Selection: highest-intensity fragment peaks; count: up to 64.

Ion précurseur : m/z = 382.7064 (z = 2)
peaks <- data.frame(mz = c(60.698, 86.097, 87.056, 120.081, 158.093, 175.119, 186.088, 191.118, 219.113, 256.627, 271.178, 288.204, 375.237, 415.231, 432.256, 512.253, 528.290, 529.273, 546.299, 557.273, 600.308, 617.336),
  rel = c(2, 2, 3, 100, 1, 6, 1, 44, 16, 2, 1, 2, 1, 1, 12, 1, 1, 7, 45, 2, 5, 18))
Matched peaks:
175.119 y(1) +R
288.204 y(2) +I
375.237 y(3) +S
432.256 y(4) +G
546.299 y(5) +N
617.336 y(6) +A
219.113 b(2) +FA
158.093 y(1)-NH3
271.178 y(2)-NH3
415.231 y(4)-NH3
528.290 y(5)-H2O
529.273 y(5)-NH3
600.308 y(6)-NH3
191.118 a(2)
186.088 internal AN
86.097 L/I immonium
87.056 N immonium
120.081 F immonium
What it could be:
* FANGSIR | 0.99
Chemical formula: C33H53N11O10; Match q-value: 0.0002; Protein match: Succinate dehydrogenase [ubiquinone] flavoprotein subunit, mitochondrial (SDHA, P31039); Protein positions: 502-508; Precursor neutral mass: 763.398 Da; Stretches of unproven order: none

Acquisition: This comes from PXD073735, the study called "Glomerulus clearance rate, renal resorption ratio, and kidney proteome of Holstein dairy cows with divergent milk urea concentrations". Organism of origin: Bos taurus. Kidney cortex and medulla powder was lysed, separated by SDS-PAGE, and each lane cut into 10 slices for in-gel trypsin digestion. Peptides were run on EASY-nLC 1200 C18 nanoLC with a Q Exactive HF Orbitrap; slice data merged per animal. Experimental condition: strain: German Holstein; material: kidney cortex and medulla; medium: total mixed ration, 15% crude protein. The proteins were cleaved with trypsin. The peptides were measured on Q Exactive HF.